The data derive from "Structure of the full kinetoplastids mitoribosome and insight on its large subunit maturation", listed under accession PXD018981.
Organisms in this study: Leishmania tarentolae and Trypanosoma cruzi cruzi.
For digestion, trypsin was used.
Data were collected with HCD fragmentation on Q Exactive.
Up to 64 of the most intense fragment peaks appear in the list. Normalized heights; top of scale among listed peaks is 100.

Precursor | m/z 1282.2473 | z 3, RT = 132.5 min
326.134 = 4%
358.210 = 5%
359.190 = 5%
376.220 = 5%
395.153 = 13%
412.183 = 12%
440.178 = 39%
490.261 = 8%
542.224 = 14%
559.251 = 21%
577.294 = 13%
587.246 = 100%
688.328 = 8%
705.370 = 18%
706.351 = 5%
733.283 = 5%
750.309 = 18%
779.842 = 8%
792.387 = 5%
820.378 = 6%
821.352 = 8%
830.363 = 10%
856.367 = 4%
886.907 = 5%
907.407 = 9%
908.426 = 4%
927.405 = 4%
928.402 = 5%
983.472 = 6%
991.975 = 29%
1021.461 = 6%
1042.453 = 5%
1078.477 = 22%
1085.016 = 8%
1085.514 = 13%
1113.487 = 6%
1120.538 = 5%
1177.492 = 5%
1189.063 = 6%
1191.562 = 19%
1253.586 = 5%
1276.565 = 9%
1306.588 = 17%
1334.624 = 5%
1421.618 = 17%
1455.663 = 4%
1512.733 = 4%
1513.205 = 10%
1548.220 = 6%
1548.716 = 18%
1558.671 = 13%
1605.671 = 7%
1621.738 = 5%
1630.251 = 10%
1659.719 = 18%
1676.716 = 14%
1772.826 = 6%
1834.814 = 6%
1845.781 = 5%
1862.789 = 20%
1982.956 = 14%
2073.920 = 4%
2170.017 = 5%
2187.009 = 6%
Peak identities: b3 = 326.134 | y3-H2O = 358.210 | y3-NH3 = 359.190 | y3 = 376.220 | a4 = 412.183 | b4 = 440.178 | y4 = 490.261 | a5 = 559.251 | y5 = 577.294 | b5 = 587.246 | y6-NH3 = 688.328 | b6-NH3 = 733.283 | b6 = 750.309 | y14 2+ = 779.842 | y7 = 820.378 | b7 = 821.352 | y15 2+ = 830.363 | y16 2+ = 886.907 | y8 = 907.407 | y18-NH3 2+ = 983.472 | y18 2+ = 991.975 | y9 = 1021.461 | y10 = 1078.477 | y19 2+ = 1085.016 | y19 2+ 13C = 1085.514 | y20 2+ = 1120.538 | b10 = 1177.492 | y21 2+ = 1189.063 | y11 = 1191.562 | precursor-NH3 3+ = 1276.565 | y12 = 1306.588 | y23 2+ = 1334.624 | y13 = 1421.618 | y25 2+ = 1455.663 | y27 2+ = 1548.220 | y27 2+ 13C = 1548.716 | y14 = 1558.671 | b13 = 1605.671 | y15 = 1659.719 | b14 = 1676.716 | b15-NH3 = 1845.781 | b15 = 1862.789 | y18 = 1982.956
What it could be:
  [Gln->pyro-Glu]-QVDNFYANNQYQHAWPLLTHDDLGNSDQSNQTK (very high)
Chemical formula: C167H238N48O58 | Backbone bonds with an ion: 24 of 32 | Protein's organism: Leishmania tarentolae | Observed mass: 3843.720 Da | Order not fixed by the main ion series: Q1-D3, N9-Q10, Y11-Q12, P16-L17, D27-Q28, Q31-K33